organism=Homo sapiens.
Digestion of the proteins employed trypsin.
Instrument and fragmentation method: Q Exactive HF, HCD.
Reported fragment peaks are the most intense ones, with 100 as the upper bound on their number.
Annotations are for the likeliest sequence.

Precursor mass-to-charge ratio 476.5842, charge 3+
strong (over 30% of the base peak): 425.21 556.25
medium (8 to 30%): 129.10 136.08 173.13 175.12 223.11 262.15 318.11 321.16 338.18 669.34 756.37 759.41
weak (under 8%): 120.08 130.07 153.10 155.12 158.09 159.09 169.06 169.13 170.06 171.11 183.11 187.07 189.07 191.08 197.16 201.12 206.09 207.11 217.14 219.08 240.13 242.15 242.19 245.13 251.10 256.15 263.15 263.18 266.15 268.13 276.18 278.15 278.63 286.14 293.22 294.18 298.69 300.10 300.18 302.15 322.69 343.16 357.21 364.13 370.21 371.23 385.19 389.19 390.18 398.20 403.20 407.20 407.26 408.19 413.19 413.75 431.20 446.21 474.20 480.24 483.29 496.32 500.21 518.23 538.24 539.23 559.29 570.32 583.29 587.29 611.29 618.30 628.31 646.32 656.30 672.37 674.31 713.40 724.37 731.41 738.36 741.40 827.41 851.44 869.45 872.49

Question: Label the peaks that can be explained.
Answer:
y1+ +R	175.12
y2+ +Y	338.18
y3+ +S	425.21
y4+ +M	556.25
y4++	278.63
y5+ +I	669.34
y6+ +S	756.37
y7+ +L	869.45
b2+ +LK	242.19
b3+ +E	371.23
b5+ +GM	559.29
b6+ +L	672.37
b7+ +S	759.41
b8+ +I	872.49
y1-NH3+	158.09
y2-NH3+	321.16
y3-H2O+	407.20
y3-NH3+	408.19
y4-H2O+	538.24
y4-NH3+	539.23
y6-H2O+	738.36
y7-H2O+	851.44
b7-H2O+	741.40
a7+	731.41
internal-EG-H2O	169.06
internal-LS-CO	173.13
internal-LS-H2O	183.11
internal-EG	187.07
internal-GM	189.07
internal-MS-CO	191.08
internal-LS	201.12
internal-ML-CO	217.14
internal-MS	219.08
internal-SY-CO	223.11
internal-ML	245.13
internal-SY	251.10
internal-EGM-H2O	300.10
internal-GML	302.15
internal-EGM	318.11
internal-GMLS	389.19
internal-EGML	431.20
internal-KEGM	446.21
imm Y	136.08

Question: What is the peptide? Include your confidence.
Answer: LKEGMLSIMSYR (98%)

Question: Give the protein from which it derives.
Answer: Complement C5 (C5, P01031), residues 1049 to 1060.

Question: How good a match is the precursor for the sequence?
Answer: The calculated value is m/z 476.5844, and the resulting error is -0.3 ppm.

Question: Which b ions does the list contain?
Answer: b2, b3, b5, b6, b7 and b8.

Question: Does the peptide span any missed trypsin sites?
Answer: The number of missed sites is 1: after K2.